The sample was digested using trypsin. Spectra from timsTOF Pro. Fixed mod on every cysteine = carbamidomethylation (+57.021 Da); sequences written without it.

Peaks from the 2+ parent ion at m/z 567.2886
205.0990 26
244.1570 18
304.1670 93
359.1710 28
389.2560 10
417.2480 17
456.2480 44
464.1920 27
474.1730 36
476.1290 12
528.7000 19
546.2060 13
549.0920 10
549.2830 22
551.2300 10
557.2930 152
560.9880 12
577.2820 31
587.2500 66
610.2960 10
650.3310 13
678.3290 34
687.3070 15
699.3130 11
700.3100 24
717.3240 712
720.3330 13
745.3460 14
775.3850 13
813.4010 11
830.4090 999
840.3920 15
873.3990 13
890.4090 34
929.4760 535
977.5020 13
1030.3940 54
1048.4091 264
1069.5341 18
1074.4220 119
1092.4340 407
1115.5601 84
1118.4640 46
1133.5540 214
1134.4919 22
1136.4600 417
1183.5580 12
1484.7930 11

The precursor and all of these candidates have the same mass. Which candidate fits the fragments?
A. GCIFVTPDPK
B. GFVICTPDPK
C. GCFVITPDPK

Pick B, GFVICTPDPK.

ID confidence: 0.99
Assignments: b2 = 205.0990 | b3 = 304.1670 | y6++ = 359.1710 | a4 = 389.2560 | b4 = 417.2480 | y4 = 456.2480 | a5 = 549.2830 | y5 = 557.2930 | b5 = 577.2820 | a6 = 650.3310 | b6 = 678.3290 | y6-H2O = 699.3130 | y6 = 717.3240 | b7 = 775.3850 | y7 = 830.4090 | b8 = 890.4090 | y8 = 929.4760